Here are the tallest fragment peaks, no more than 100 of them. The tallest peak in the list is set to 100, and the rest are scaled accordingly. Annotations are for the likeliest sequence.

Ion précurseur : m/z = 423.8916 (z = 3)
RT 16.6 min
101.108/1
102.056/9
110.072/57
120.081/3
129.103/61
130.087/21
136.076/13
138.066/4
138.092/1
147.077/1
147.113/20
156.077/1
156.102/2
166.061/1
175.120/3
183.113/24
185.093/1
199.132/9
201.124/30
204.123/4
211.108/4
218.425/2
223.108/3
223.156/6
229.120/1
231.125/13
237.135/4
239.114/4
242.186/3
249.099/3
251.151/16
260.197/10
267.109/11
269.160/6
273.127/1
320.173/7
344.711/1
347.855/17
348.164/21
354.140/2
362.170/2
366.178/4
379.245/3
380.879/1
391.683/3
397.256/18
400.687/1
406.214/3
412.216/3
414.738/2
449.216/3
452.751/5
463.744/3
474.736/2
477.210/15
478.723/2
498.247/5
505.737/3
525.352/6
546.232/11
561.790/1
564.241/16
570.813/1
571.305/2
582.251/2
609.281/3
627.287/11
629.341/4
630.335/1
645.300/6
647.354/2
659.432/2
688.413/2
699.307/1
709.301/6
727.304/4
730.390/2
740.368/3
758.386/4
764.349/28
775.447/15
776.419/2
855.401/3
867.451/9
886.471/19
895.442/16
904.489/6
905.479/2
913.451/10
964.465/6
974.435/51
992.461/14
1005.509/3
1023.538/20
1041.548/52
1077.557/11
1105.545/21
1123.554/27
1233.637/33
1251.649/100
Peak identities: 129.103 (y1-H2O); 110.072 (imm. H); 1041.548 (y8); 201.124 (a2); 1123.554 (b9); 130.087 (y1-NH3); 1105.545 (b9-H2O); 348.164 (b3-H2O); 1023.538 (y8-H2O); 147.113 (y1); 886.471 (y7-H2O); 397.256 (y3); 347.855 (y8+++); 564.241 (b5-H2O); 251.151 (internal HL); 477.210 (b4-H2O); 775.447 (y6); 992.461 (b8-H2O); 136.076 (imm. Y); 267.109 (internal HE); 260.197 (y2); 199.132 (y3++); 102.056 (a1); 223.156 (internal HL-CO); 904.489 (y7); 525.352 (y4); 452.751 (y7++); 239.114 (internal HE-CO); 211.108 (b2-H2O); 727.304 (b6-H2O); 237.135 (internal VH); 366.178 (b3); 242.186 (y2-H2O); 855.401 (b7-H2O); 249.099 (internal HE-H2O); 505.737 (b8++); 379.245 (y3-H2O); 354.140 (internal HES); 688.413 (y5); 582.251 (b5); 570.813 (y9++); 229.120 (b2); 380.879 (y9+++); 344.711 (y5++); 101.108 (imm. K)
Putative peptide: EVHESYKHLK
Est. probability: 0.99
Also possible: -
Molecular formula: C57H88N16O17
Matched intensity: 57%
Species: Homo sapiens
Observed mass: 1268.653 Da

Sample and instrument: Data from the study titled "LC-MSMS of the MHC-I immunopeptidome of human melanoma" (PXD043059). Sample source (organism): Homo sapiens. Sample details: extract: MHC class I immunoprecipitated peptides. Was there a digestion step? No, the peptides were measured without protease treatment. Note that the instrument was orbitrap.